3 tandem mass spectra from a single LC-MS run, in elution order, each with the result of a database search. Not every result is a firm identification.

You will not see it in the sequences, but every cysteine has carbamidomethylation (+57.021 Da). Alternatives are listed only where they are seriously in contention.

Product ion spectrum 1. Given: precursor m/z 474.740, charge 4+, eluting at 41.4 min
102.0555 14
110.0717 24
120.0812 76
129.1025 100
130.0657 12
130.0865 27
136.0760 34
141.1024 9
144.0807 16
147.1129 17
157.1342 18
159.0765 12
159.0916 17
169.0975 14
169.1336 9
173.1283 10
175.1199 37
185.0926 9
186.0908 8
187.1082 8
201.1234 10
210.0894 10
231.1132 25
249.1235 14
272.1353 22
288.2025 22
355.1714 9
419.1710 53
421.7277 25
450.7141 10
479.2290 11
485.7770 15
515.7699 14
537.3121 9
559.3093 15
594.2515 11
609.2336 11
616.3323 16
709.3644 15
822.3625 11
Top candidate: EFTTGENFKGPDRELR (confidence 90%)
Chemical formula: C82H126N24O28; Protein's organism: Homo sapiens; Measured neutral mass: 1894.931 Da
Ions assigned: 102.0555 is a1; 120.0812 is imm F; 175.1199 is y1; 249.1235 is a2; 288.2025 is y2; 421.7277 is y7^2; 485.7770 is y8^2; 559.3093 is y9^2; 616.3323 is y10^2; 709.3644 is y12^2

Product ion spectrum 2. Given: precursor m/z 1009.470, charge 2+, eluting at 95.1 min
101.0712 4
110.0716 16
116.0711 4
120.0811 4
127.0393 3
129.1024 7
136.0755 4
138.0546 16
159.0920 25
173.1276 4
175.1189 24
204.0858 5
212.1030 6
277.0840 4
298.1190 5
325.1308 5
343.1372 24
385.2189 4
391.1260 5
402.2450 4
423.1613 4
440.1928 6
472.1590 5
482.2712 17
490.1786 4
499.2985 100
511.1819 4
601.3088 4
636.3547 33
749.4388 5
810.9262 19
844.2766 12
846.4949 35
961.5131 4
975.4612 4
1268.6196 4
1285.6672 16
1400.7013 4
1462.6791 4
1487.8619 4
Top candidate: (carb)-Q(deam)WMENPNNNPIHPNLR (confidence 40%); or (carb)-QWMEN(deam)PNNNPIHPNLR (confidence 30%); or (carb)-QWMENPNNN(deam)PIHPNLR (confidence 25%)
Protein's organism: Homo sapiens; Measured neutral mass: 2016.925 Da
Ions assigned (first sequence): 110.0716 is imm H; 159.0920 is imm W; 175.1189 is y1; 212.1030 is int NP; 343.1372 is int NNN; 385.2189 is y3-NH3; 402.2450 is y3; 472.1590 is b3-H2O; 482.2712 is y4-NH3; 490.1786 is b3; 499.2985 is y4; 636.3547 is y5; 749.4388 is y6; 846.4949 is y7; 1285.6672 is y11

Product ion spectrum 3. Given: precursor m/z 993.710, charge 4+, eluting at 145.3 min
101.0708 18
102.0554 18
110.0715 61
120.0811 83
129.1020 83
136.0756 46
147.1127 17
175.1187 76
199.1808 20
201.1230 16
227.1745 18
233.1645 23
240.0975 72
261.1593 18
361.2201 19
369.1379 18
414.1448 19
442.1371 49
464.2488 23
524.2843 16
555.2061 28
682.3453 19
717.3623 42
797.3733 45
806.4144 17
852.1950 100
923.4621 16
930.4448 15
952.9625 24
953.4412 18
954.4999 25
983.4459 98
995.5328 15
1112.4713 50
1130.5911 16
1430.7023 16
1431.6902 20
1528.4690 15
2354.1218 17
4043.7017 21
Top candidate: QQEGEASSQDMTAQVTSPSGKVEAAEIVEGEDSAYSVR as its M+1 isotope (confidence 60%)
Measured neutral mass: 3970.811 Da (M+1 peak)
Ions assigned: 101.0708 is a1; 102.0554 is imm E; 136.0756 is imm Y; 175.1187 is y1; 240.0975 is b2-NH3; 361.2201 is y3; 369.1379 is b3-NH3; 524.2843 is y4; 555.2061 is b5-NH3; 682.3453 is y6; 797.3733 is y7; 983.4459 is y9; 1112.4713 is y10

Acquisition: Sample organism: Homo sapiens. Sample conditions: material: primary fibroblasts; treatment: interleukin 1-beta; extract: cytoplasmic fraction; method: Q Exactive, data-dependent, label-free. Peptides were generated by digestion with trypsin. The experiment used HCD for fragmentation.